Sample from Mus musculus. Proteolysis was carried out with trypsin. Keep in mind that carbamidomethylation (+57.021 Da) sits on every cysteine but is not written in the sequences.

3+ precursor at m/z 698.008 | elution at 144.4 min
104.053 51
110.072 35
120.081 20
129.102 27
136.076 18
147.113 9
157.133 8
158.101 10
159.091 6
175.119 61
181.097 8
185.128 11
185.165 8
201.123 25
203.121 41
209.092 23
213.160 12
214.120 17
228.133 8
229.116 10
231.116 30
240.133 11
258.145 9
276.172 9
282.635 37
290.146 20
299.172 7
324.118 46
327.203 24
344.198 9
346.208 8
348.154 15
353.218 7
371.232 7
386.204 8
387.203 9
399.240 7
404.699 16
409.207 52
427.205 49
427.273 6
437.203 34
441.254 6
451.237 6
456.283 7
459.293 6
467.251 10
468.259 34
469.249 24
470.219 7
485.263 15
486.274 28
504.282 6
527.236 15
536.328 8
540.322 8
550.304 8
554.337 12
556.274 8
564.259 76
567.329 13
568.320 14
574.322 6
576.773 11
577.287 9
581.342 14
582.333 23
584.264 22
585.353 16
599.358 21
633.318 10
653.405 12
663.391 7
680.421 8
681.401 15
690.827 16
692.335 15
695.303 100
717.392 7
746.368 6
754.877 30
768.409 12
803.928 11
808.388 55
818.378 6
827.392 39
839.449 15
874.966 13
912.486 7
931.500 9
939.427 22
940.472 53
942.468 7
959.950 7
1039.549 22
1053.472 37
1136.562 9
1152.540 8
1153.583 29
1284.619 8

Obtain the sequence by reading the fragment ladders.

The precursor is at m/z 698.008, its charge is 3+, and its neutral mass is 2091.002 Da.

From the C-terminus, the y series, with water plus one proton (19.018) as its origin:
y1 175.119: +156.101 = R
y2 290.146: +115.027 = D
y3 427.205: +137.059 = H
y4 564.259: +137.054 = H
y5 695.303: +131.044 = M
y6 808.388: +113.085 = L/I
y7 939.427: +131.039 = M
y8 1053.472: +114.045 = N
y9 1152.540: +99.068 = V
What is left from the last y ion to MH+: 939.47 = a stretch that the mass alone does not identify

b series (read from the N-terminus; start 1.007, a proton):
b2 209.092: +208.085 = a mass that would fit A + H
b3 324.118: +115.026 = D
b4 437.203: +113.085 = L/I
b5 584.264: +147.061 = F
b7 827.392: +243.128 = a mass that would fit D + K, or R + S
b8 940.472: +113.080 = L/I
b9 1039.549: +99.077 = V
b10 1153.583: +114.034 = N
b11 1284.619: +131.036 = M

From these steps alone: (208.085 Da)DLF(243.128 Da)LVNMLMHHDR. I and L are not distinguished.

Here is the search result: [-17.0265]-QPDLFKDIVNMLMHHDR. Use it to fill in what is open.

208.085: [-17.0265]-QP, 208.085 by calculation
243.128: KD, 243.122 by calculation
The peptide's calculated mass is 2091.003 Da.

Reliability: 99%
Fragment matches: 104.053 = imm M; 110.072 = imm H; 120.081 = imm F; 175.119 = y1; 181.097 = a2; 185.165 = internal IV-CO; 201.123 = internal DL-CO; 209.092 = b2; 213.160 = internal IV; 214.120 = internal VN; 229.116 = internal DL; 276.172 = internal FK; 282.635 = y4^2+; 290.146 = y2; 324.118 = b3; 327.203 = internal IVN; 348.154 = y5^2+; 404.699 = y6^2+; 409.207 = a4; 427.205 = y3; 437.203 = b4; 456.283 = internal KDIV; 470.219 = y7^2+; 504.282 = internal DLFK; 527.236 = y8^2+; 556.274 = a5; 564.259 = y4; 576.773 = y9^2+; 584.264 = b5; 633.318 = y10^2+; 690.827 = y11^2+; 692.335 = precursor-NH3^3+; 695.303 = y5; 746.368 = y12-NH3^2+; 754.877 = y12^2+; 808.388 = y6; 827.392 = b7; 912.486 = a8; 939.427 = y7; 940.472 = b8; 942.468 = y15^2+; 1039.549 = b9; 1053.472 = y8; 1136.562 = b10-NH3; 1152.540 = y9; 1153.583 = b10; 1284.619 = b11